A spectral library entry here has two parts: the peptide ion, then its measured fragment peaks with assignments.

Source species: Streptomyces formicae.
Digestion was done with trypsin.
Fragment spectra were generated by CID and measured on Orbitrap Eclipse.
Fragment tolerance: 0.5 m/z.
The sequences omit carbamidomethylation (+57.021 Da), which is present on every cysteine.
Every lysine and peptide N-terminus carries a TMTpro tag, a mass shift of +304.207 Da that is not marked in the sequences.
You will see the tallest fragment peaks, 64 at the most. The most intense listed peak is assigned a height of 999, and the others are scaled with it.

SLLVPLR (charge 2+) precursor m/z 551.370
175.10: 138 y1
183.10: 36
211.08: 39
228.15: 34
230.18: 44
233.10: 414
234.12: 188
235.10: 34
305.25: 32
325.17: 37
368.23: 372 y3-NH3
385.21: 225 y3
392.25: 109 b1
404.30: 136
429.16: 112
430.20: 251
438.07: 45
451.41: 34
452.25: 38
477.13: 145
477.75: 378
478.32: 72
484.25: 60 y4
487.27: 33 b2-H2O
490.85: 131
505.36: 121 b2
507.35: 32
516.22: 28
530.31: 90
533.27: 112
536.38: 38
537.26: 30
542.40: 333 precursor-H2O^2
597.40: 89 y5
618.42: 283 b3
689.52: 37 a4
710.51: 99 y6
717.46: 999 b4
718.27: 56 b4 isotope
797.47: 72
814.53: 34 b5
867.32: 62
868.35: 355
869.39: 817
870.45: 136
872.57: 156
899.59: 45 a6
927.26: 31
927.59: 381 b6
928.03: 39
940.64: 143
941.63: 704
942.62: 186
943.59: 248
944.60: 716
945.60: 643
946.59: 823
947.57: 524
970.47: 36
971.55: 34
972.59: 39
973.57: 40
974.52: 34
975.60: 40
Estimated probability: 99%